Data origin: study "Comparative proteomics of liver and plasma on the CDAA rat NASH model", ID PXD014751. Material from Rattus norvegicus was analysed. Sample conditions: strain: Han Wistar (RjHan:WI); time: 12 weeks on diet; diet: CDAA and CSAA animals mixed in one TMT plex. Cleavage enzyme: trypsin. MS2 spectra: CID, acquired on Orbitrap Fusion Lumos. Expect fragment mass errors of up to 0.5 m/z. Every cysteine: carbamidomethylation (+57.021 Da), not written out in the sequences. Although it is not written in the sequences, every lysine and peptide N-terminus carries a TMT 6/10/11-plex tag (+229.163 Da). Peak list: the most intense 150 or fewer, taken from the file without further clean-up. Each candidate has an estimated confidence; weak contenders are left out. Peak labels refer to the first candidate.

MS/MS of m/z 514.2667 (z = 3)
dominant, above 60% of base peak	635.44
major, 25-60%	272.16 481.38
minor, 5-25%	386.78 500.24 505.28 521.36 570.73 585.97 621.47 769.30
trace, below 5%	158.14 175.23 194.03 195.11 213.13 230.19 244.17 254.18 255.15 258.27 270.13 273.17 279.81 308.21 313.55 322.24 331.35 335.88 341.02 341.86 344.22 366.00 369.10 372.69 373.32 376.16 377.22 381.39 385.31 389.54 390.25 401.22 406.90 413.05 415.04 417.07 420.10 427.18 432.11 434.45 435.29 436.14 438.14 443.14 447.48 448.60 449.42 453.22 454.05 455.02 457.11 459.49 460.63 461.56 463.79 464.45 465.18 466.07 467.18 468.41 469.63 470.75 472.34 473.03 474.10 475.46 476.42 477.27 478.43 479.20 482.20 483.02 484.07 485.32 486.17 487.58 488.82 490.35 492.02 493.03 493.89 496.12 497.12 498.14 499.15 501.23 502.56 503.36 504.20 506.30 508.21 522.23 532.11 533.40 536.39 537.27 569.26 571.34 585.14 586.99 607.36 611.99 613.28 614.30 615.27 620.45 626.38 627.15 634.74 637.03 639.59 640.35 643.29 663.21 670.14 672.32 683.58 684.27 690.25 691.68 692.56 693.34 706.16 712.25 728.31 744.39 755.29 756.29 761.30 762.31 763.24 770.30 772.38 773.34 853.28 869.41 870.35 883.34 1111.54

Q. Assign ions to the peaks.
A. 175.23 = y1 | 272.16 = y2 | 500.24 = y4 | 769.30 = y7 | 385.31 = y7^2+ | 772.38 = b5 | 386.78 = b5^2+ | 521.36 = b8^2+ | 570.73 = b9^2+ | 635.44 = b10^2+ | 255.15 = y2-NH3 | 755.29 = b5-NH3 | 508.21 = precursor-H2O^3+ | 501.23 = y4 isotope | 756.29 = b5-NH3 isotope | 770.30 = y7 isotope | 773.34 = b5 isotope

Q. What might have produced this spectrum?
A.
  REAGEPGDVEPR - 99%

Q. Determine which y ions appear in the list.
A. y1, y2, y4 and y7.

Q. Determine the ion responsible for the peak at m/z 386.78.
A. It is b5^2+ at m/z 386.78: the first 5 residues (REAGE), charge 2+.

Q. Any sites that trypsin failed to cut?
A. Missed after R1; count 1.

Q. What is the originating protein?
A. Ras GTPase-activating protein-binding protein 1 (G3bp1, D3ZYS7), residues 318 to 329; the same sequence is also encoded elsewhere (other genes: 1).